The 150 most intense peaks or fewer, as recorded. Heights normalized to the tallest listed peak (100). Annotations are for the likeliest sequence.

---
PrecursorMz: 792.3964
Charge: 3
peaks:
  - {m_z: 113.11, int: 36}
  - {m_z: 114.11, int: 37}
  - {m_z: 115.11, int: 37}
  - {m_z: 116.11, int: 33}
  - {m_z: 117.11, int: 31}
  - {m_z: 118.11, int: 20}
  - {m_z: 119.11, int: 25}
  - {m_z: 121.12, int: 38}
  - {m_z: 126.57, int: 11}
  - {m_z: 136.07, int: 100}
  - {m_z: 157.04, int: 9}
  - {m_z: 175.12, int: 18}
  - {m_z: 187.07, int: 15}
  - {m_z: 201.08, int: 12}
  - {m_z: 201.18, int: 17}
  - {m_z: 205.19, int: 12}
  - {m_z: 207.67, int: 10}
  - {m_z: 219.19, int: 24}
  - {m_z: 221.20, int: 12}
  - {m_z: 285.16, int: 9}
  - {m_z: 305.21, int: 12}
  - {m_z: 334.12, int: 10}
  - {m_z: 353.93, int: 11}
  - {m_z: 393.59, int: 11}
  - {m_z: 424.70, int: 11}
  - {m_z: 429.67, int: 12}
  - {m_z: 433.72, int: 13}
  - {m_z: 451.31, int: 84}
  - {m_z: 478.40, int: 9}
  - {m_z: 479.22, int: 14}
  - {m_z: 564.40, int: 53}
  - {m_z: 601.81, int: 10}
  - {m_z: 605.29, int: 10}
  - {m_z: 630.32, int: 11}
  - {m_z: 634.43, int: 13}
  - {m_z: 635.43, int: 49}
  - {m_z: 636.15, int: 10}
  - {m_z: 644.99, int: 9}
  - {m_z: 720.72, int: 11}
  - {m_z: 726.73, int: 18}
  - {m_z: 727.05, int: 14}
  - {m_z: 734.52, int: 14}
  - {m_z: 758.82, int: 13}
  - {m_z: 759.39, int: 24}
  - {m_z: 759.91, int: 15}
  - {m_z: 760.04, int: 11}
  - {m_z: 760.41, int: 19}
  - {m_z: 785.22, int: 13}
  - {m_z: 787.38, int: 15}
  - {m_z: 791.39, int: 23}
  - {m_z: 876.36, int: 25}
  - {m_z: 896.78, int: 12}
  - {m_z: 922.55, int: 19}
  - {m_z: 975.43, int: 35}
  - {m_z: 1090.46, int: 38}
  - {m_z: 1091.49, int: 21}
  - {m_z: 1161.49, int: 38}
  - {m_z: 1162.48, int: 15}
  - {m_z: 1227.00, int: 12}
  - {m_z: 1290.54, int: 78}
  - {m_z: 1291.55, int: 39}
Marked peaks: 451.31 is y1 +K[+304.2054]; 564.40 is y2 +L; 635.43 is y3 +A; 876.36 is b8; 975.43 is b9 +V; 1090.46 is b10 +D; 1161.49 is b11 +A; 1290.54 is b12 +E; 479.22 is b9-18^2; 187.07 is internal DA; 201.08 is internal AE; 136.07 is Imm-Y; 305.21 is intact tag; 113.11 is reporter ion; 114.11 is reporter ion; 115.11 is reporter ion; 116.11 is reporter ion; 117.11 is reporter ion; 118.11 is reporter ion; 119.11 is reporter ion; 121.12 is reporter ion; 1291.55 is b12 13C
Rank 1: [+42.0106]-SDRETSGTVDAEYSTVALK[+304.2054]
Chance of being right: 99%
Modifications: acetylation on the N-terminus and an iTRAQ 8-plex tag on K19 | Theoretical neutral mass: 2374.1807 Da | Matched intensity: 62% | Bonds covered: 8 of 18 | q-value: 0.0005 | Source protein: glutamine--tRNA ligase (PTTT1_LOCUS11366, A0A8J9X1D8) | Protein positions: 2-20 | Organism: Phaeodactylum tricornutum | Precursor neutral mass: 2374.167 Da

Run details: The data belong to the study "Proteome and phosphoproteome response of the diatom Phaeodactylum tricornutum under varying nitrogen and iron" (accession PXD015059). The sample was obtained from Phaeodactylum tricornutum. The peptides come from proteins digested with trypsin. Acquired on LTQ Orbitrap Velos.